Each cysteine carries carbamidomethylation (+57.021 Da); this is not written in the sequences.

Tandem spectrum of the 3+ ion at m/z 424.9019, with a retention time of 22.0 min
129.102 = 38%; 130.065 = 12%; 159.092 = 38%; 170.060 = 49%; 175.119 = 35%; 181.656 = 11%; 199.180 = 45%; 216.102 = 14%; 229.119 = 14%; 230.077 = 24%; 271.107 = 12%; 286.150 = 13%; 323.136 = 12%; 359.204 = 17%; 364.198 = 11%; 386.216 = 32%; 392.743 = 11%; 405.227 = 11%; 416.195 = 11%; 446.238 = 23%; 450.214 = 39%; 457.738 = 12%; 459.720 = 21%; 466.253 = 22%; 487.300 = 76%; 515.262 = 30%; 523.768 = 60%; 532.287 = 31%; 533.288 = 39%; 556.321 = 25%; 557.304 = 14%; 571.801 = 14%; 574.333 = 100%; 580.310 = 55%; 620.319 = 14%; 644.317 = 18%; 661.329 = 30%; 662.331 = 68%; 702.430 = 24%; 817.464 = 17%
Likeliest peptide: LLDNDKSPSRK, 99%
Calculated mass: 1271.6834 Da
Error: +0.4 ppm
Share of listed intensity explained: 47%
Backbone bonds with an ion: 7 of 10
Protein: Isocitrate dehydrogenase [NADP] 2 (icd-2, O53611)
Position in protein: 643-653
Species: Mycobacterium tuberculosis
Observed mass: 1271.684 Da
Order taken from the database: P8-K11
Marked peaks: y1-H2O 129.10, a2 199.18, LD internal 229.12, DN internal 230.08, y8-NH3 2+ 457.74, y8 2+ 466.25, y4 487.30, y9 2+ 523.77, y5-H2O 556.32, y5-NH3 557.30, y10-NH3 2+ 571.80, y5 574.33, y10 2+ 580.31, y6 702.43, y7 817.46

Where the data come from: Taxon: Mycobacterium tuberculosis H37Rv. Protein digestion was performed with trypsin. Mass spectrometer: Orbitrap Eclipse.